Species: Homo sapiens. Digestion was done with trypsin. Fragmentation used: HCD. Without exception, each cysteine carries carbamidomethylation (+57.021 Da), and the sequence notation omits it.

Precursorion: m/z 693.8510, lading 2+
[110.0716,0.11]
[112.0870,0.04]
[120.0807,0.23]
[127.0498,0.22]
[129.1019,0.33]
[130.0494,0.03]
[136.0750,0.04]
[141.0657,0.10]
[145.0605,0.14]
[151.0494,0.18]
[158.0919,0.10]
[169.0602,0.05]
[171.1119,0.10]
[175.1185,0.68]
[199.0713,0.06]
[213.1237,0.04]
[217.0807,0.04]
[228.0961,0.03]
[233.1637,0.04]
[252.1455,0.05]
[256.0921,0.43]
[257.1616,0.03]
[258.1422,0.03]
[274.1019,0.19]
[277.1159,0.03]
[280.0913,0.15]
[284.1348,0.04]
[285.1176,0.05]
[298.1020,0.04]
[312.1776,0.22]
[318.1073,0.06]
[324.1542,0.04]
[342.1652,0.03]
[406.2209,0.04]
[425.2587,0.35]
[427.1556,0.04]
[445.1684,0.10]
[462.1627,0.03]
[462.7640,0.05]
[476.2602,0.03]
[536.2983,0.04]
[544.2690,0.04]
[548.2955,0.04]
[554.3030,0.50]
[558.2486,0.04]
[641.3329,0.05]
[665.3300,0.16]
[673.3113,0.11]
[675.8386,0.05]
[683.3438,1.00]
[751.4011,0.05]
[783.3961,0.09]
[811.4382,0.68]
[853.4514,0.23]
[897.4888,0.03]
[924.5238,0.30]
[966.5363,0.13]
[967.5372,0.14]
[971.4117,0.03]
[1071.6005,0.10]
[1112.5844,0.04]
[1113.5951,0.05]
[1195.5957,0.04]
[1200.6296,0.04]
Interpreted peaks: 110.07 -> H immonium, 112.09 -> R-NH3 immonium, 120.08 -> F immonium, 158.09 -> y1-NH3, 169.06 -> b2-H2O, 175.12 -> y1, 199.07 -> int(SE-H2O), 217.08 -> int(SE), 258.14 -> int(KE), 277.12 -> int(EF), 298.10 -> b3-H2O, 312.18 -> y2, 406.22 -> y6²⁺, 425.26 -> y3, 445.17 -> b4-H2O, 462.76 -> y7²⁺, 536.30 -> y8²⁺, 554.30 -> y4, 558.25 -> b5-H2O, 665.33 -> y5-H2O, 683.34 -> y5, 811.44 -> y6, 924.52 -> y7, 1071.60 -> y8, 1200.63 -> y9
Match: [Acetyl]-GSEFLKEELHR
Estimated confidence: 0.99
Mods: acetylation on the N-terminus; Chemical formula: C61H95N17O20; Backbone bonds with an ion: 9 of 10; Observed mass: 1385.687 Da